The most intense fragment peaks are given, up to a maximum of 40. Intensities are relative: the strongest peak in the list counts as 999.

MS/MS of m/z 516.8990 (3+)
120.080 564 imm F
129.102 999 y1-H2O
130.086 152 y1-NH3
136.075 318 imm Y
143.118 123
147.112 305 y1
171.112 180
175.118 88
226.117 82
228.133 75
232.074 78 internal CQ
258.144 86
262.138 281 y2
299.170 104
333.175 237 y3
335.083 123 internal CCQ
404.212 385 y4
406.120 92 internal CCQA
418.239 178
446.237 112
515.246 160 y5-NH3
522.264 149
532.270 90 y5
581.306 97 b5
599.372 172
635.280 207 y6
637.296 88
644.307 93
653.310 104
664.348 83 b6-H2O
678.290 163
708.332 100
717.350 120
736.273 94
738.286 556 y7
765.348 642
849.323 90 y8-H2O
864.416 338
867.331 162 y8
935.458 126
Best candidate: YKAAFTECCQAADK, 99%
Mods: none | Monoisotopic mass: 1547.6748 Da | Mass error: +0.2 ppm | Matched intensity: 61% | Cleavages seen: 9 of 13 | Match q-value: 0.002 | Taxon: Homo sapiens | Precursor neutral mass: 1547.675 Da | Stretches of unproven order: Y1-F5

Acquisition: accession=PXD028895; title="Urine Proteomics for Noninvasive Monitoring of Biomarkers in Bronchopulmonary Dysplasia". Material from Homo sapiens was analysed. Conditions of this sample: material: urine; time: within 72 hours of birth; extract: MStern Blotting tryptic digest. Proteins were digested with trypsin. Precursors were fragmented using HCD; instrument: Q Exactive.